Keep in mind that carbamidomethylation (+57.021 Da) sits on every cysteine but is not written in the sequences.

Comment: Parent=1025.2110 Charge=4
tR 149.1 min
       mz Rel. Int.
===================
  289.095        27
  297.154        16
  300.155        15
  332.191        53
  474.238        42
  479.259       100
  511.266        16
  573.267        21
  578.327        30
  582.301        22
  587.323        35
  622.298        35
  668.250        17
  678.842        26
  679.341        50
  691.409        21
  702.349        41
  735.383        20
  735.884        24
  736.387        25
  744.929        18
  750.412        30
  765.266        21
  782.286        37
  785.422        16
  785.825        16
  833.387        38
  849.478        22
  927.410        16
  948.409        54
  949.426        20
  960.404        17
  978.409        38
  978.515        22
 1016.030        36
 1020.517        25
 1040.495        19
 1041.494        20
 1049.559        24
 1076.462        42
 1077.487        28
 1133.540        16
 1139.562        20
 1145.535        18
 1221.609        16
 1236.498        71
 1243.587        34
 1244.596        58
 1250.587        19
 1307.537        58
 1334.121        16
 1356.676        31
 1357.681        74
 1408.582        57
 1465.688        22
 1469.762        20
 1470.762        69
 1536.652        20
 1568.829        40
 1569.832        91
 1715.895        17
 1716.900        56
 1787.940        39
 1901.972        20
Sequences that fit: {"TDSSNYNPVPLWNAGCQIVALNFQTACQDMDLNQGR": "fairly high"}
PTMs: only the fixed ones | Calculated mass: 4096.8466 Da | Matched intensity: 31% | Bonds covered: 13 of 35 | Protein: Phosphoinositide phospholipase C (PLCD1, A0A671YCM3) | Position in protein: 573-608 | Species: Sparus aurata | Neutral mass: 4096.815 Da | Order not fixed by the main ion series: T1-Y6, P8-V9, P10-F23, N33-R36
Ion assignments: AGC internal 289.10; y4 474.24; PLWN internal 511.27; PLWNA internal 582.30; y5 587.32; b6 668.25; y6 702.35; b7-NH3 765.27; b7 782.29; y7 833.39; y8 948.41; b9-H2O 960.40; b9 978.41; y9 1076.46; y10 1236.50; y11 1307.54; y12 1408.58; y13 1536.65

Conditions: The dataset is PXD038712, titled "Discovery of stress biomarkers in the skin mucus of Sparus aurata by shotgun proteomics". In terms of species, the sample is from Sparus aurata. The sample: material: skin mucus; treatment: hypoxia. Digested with trypsin. Measured on Q Exactive.